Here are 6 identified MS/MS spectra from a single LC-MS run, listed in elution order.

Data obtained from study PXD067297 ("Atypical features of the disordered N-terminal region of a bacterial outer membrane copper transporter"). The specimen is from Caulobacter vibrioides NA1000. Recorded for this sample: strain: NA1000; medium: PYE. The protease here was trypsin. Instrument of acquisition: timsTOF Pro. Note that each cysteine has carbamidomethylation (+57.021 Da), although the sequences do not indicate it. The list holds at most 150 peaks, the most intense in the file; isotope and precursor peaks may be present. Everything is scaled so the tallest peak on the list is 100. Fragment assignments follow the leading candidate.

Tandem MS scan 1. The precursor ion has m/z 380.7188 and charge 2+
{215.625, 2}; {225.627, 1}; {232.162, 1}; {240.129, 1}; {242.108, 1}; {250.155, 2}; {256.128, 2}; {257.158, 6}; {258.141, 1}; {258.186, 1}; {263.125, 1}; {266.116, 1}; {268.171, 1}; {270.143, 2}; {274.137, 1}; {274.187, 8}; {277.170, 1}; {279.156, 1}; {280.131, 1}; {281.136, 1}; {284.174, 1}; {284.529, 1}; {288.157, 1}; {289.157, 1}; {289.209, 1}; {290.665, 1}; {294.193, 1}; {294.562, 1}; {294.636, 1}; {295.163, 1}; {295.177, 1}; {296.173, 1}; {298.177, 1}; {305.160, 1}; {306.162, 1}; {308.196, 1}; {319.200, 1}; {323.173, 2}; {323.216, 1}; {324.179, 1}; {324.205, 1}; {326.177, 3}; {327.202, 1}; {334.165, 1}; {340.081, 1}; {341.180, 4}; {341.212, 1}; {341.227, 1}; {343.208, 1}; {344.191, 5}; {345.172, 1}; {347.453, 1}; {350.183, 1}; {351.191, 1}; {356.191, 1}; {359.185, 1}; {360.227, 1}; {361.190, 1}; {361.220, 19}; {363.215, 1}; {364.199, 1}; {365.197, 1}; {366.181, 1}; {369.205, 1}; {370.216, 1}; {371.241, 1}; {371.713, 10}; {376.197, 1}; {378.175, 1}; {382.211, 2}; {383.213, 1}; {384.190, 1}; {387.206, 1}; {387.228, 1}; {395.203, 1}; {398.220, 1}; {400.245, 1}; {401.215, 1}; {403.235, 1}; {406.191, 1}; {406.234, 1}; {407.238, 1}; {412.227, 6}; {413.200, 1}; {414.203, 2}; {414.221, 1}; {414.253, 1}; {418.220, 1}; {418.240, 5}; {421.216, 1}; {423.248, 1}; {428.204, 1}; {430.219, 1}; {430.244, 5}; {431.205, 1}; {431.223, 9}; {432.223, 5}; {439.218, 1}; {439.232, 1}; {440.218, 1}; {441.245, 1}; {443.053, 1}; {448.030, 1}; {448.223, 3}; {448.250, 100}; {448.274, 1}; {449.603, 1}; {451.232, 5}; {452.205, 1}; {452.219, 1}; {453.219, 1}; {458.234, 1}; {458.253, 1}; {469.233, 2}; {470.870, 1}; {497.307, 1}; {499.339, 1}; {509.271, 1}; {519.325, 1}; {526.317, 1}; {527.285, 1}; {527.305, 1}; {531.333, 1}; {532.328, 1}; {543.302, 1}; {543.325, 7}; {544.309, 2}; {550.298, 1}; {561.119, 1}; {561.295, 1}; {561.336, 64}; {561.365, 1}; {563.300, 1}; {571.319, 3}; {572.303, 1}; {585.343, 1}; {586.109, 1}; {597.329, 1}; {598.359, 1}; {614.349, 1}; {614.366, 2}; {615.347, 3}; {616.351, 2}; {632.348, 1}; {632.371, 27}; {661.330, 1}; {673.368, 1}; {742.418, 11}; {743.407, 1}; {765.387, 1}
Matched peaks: y2 = 274.187; y3 = 361.220; y4 = 448.250; y5 = 561.336; y6 = 632.371; y2-17 = 257.158; y3-18 = 343.208; y3-17 = 344.191; y4-18 = 430.244; y4-17 = 431.223; y4-18^2 = 215.625; y5-18 = 543.325; y5-17 = 544.309; y6-18 = 614.366; y6-17 = 615.347; b3-18 = 295.177; parent-18^2 = 371.713; ISS-18 internal = 270.143; ISS internal = 288.157; y4-17 isotope = 432.223; y6-17 isotope = 616.351
ID: QAISSVR
Match probability: 99%
Molecular formula: C31H57N11O11 | Bonds covered: 5 of 6 | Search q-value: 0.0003 | Protein match: Large ribosomal subunit protein bL17 (rplQ, B8H4G0)

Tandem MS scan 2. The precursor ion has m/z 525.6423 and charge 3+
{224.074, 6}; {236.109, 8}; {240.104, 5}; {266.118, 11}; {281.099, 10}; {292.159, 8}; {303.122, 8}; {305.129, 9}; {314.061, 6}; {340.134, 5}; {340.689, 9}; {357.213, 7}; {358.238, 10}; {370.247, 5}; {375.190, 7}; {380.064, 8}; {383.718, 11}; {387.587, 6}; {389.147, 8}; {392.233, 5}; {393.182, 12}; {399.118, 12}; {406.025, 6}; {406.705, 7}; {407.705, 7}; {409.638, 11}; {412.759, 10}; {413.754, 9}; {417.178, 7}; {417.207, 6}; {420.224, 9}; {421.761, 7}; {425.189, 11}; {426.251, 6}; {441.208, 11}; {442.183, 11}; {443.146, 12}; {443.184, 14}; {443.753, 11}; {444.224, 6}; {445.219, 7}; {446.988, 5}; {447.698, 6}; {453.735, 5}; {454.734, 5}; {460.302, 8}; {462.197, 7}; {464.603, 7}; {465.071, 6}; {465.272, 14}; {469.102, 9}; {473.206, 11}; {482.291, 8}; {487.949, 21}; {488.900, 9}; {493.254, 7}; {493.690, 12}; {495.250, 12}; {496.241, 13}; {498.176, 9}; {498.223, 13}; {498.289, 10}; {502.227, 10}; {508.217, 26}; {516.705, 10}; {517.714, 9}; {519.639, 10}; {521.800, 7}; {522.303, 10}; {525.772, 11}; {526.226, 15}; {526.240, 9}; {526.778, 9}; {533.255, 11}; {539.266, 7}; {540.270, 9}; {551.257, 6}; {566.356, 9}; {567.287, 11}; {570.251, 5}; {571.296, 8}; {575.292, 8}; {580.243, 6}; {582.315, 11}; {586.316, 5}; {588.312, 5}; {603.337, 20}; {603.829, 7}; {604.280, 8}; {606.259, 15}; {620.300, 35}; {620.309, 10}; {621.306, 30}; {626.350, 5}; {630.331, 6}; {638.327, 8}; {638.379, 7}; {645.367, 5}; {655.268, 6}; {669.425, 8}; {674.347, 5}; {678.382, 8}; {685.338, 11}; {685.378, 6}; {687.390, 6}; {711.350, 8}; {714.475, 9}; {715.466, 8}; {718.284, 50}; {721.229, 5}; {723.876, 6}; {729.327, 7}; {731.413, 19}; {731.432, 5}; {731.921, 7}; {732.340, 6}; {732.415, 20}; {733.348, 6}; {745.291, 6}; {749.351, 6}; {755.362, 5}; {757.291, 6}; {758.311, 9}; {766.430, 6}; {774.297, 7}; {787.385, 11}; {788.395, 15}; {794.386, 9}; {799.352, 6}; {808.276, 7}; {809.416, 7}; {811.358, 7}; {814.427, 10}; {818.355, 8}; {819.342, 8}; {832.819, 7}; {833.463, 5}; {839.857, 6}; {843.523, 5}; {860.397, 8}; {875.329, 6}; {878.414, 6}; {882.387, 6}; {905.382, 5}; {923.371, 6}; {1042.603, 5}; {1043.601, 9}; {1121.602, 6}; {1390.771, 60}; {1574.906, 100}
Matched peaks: y6 = 714.475; y7^2 = 421.761; y9 = 1042.603; y9^2 = 521.800; y10^2 = 603.337; y12 = 1390.771; y13^2 = 731.413; b4 = 370.247; b9^2 = 495.250; y12-17^2 = 687.390; parent-18^3 = 519.639; y13^2 isotope = 731.921
ID: IAGKYAEQQKIAVR
Match probability: 90%
Molecular formula: C70H119N21O20 | Bonds covered: 7 of 13 | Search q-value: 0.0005 | Protein match: Ribosome-recycling factor (frr, B8GWS0)

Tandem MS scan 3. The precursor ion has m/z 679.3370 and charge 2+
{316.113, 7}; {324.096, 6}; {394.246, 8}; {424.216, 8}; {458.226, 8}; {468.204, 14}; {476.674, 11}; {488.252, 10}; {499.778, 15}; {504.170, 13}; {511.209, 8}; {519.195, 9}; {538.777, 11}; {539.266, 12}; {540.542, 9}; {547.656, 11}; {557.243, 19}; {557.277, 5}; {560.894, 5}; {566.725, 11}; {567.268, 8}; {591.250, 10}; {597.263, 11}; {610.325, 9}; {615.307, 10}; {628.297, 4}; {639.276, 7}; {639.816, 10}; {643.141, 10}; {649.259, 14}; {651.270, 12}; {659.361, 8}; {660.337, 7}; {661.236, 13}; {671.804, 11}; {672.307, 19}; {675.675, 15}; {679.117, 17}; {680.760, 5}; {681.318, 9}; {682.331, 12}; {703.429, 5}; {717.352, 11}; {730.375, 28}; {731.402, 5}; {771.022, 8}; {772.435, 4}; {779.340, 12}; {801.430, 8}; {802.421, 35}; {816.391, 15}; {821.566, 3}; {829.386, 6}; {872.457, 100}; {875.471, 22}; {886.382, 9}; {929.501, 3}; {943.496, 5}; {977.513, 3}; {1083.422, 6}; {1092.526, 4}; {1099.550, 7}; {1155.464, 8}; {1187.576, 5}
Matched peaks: y5 = 659.361; y6 = 730.375; y7 = 801.430; y8 = 872.457; y9 = 943.496; y11 = 1187.576; b7 = 628.297; b5-18 = 468.204; b8-18 = 681.318; DEA internal = 316.113
ID: AVDEAAAADQLQR
Match probability: 90%
Molecular formula: C55H92N18O22 | Bonds covered: 6 of 12 | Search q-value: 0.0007 | Protein match: General secretion pathway protein F (pulF, A0A0H3C5C1)

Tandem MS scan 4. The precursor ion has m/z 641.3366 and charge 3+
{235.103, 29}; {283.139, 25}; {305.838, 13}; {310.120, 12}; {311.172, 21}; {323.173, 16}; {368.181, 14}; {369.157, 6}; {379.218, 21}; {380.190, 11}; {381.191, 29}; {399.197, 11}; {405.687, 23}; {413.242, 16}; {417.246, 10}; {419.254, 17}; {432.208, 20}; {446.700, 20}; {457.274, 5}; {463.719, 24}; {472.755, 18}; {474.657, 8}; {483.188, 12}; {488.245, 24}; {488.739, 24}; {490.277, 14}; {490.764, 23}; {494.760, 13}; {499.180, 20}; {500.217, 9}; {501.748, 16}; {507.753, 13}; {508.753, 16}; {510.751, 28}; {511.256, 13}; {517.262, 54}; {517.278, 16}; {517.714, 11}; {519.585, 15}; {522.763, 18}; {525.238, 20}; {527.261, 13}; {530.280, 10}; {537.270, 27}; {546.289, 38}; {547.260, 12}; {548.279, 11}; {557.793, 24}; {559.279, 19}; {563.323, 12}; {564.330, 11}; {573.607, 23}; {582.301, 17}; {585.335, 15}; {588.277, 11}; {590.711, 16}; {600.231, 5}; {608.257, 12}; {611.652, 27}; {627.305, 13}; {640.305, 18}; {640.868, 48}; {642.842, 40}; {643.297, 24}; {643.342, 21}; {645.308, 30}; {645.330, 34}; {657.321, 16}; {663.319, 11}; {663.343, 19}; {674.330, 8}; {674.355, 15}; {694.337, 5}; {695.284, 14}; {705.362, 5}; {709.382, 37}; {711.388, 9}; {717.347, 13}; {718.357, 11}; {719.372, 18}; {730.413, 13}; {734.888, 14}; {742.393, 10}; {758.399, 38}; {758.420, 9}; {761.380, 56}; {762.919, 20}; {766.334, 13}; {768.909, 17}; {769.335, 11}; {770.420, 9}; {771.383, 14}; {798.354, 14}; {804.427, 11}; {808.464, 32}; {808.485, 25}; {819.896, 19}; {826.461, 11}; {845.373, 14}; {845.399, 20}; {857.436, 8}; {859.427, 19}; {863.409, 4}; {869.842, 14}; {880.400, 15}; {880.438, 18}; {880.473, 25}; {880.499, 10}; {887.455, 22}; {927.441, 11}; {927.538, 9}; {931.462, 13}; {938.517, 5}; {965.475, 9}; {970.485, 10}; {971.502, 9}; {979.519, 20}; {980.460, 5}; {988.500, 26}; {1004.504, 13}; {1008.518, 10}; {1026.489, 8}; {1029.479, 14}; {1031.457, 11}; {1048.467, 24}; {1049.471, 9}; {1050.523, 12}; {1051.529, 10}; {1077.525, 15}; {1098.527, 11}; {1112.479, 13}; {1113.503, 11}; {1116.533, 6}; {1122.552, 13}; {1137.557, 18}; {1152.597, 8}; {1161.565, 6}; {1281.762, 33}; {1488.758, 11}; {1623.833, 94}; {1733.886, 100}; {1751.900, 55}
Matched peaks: y7 = 709.382; y8 = 808.464; y12 = 1152.597; y17^2 = 768.909; y18 = 1623.833; y19 = 1751.900; b9 = 770.420; b10 = 857.436; y5-18 = 457.274; y19-18 = 1733.886; b12-17 = 1026.489
ID: AVQSAGGKASGEAVFSTGVAK
Match probability: 90%
Molecular formula: C82H136N24O29 | Bonds covered: 7 of 20 | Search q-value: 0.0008 | Protein match: TonB-dependent receptor (CCNA_03248, A0A0H3CB68)

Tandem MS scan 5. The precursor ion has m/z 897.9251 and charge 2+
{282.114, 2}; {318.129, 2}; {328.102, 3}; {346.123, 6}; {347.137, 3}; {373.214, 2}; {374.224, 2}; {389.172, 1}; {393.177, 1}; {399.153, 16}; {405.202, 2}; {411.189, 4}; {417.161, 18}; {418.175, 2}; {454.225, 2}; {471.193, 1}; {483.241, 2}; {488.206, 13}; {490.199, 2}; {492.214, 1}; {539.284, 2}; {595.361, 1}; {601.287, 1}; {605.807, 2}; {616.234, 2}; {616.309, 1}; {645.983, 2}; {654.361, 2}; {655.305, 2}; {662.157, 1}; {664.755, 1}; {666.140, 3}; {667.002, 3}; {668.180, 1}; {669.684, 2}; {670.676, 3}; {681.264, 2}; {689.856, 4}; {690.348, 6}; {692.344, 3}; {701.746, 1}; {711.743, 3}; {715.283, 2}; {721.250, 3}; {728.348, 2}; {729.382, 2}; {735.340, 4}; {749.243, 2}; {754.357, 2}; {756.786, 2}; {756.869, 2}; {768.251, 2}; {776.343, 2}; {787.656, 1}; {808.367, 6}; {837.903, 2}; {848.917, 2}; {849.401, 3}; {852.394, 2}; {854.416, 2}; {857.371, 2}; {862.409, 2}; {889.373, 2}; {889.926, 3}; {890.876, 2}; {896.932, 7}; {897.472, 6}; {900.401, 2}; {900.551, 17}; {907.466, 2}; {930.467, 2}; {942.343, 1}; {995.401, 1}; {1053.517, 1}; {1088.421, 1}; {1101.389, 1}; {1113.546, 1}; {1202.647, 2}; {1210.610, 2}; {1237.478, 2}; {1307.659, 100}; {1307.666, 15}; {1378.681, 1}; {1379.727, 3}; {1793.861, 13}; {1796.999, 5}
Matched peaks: y3 = 373.214; y5 = 616.309; y6 = 729.382; y10 = 1113.546; y11 = 1210.610; y11^2 = 605.807; y12 = 1307.659; y13 = 1378.681; y13^2 = 689.856; b3 = 346.123; b4 = 417.161; b5 = 488.206; b4-18 = 399.153; a3 = 318.129; PPSE internal = 411.189
ID: [Acetyl]-SDTAAPPSEPALENPTR
Match probability: 90%
Molecular formula: C75H119N21O30 | Bonds covered: 8 of 16 | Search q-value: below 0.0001 | Protein match: Antiporter protein (CCNA_00408, A0A0H3C6S0)

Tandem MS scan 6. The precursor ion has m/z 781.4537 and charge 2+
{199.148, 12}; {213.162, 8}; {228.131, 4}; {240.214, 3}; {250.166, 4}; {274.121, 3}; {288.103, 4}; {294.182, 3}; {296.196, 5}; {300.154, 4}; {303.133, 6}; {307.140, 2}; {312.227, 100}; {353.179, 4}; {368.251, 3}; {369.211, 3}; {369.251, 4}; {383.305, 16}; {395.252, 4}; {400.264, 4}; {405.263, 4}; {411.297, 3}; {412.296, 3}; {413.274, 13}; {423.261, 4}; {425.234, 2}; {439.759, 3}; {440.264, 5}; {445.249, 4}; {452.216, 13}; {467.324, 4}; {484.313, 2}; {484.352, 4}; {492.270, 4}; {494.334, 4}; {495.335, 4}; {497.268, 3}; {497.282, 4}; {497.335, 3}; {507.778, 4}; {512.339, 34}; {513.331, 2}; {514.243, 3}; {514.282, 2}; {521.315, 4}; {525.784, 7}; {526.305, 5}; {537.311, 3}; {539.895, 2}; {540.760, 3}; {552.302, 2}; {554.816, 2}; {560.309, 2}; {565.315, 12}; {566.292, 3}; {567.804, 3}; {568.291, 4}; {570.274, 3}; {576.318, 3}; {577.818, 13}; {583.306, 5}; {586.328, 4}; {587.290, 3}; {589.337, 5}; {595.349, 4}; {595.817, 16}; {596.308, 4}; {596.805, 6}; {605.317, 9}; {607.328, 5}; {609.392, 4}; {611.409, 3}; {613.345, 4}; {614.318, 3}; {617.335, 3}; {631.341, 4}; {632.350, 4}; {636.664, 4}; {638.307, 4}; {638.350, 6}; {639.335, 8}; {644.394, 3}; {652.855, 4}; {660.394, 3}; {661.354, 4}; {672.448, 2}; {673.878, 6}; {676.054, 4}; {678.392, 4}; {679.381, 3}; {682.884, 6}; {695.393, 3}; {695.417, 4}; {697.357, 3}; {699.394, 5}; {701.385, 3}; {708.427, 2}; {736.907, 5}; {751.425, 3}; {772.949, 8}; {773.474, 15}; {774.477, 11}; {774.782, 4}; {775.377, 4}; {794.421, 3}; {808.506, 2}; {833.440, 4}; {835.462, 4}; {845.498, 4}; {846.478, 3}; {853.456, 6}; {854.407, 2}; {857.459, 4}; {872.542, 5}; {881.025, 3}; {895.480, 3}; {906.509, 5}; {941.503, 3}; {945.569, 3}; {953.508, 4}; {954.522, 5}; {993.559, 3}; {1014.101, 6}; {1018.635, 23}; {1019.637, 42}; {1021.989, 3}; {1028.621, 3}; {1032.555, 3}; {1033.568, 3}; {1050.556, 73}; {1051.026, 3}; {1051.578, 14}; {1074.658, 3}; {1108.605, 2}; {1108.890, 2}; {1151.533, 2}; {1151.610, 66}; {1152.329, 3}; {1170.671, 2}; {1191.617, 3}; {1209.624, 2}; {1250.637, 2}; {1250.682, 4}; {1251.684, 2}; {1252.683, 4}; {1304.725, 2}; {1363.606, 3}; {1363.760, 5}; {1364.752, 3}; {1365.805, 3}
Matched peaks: y2 = 307.140; y6 = 751.425; y8 = 953.508; y9 = 1050.556; y9^2 = 525.784; y10 = 1151.610; y10^2 = 576.318; y11 = 1250.682; y12 = 1363.760; b2 = 199.148; b3 = 312.227; b4 = 411.297; b5 = 512.339; b6 = 609.392; y9-18 = 1032.555; y10-17^2 = 567.804; y11-17^2 = 617.335; y12-17^2 = 673.878; b5-18 = 494.334; parent-17^2 = 772.949; LC internal = 274.121; TPT internal = 300.154; VLVT internal = 413.274; PTTLF internal = 560.309; PTTLFA internal = 631.341; y11 isotope = 1251.684; y12 isotope = 1364.752
ID: VVLVTPTTLFALCK
Match probability: 90%
Molecular formula: C73H124N16O19S | Bonds covered: 7 of 13 | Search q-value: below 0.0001 | Protein match: DNA recombination protein RmuC homolog (CCNA_00272, A0A0H3C465)
Apparently also in the isolation window: SNIHIIDLSQSIPLLHQALVK/3 at m/z 780.45, with b6 = 678.392; y6 = 695.417; y7 = 808.506; y9 = 1018.635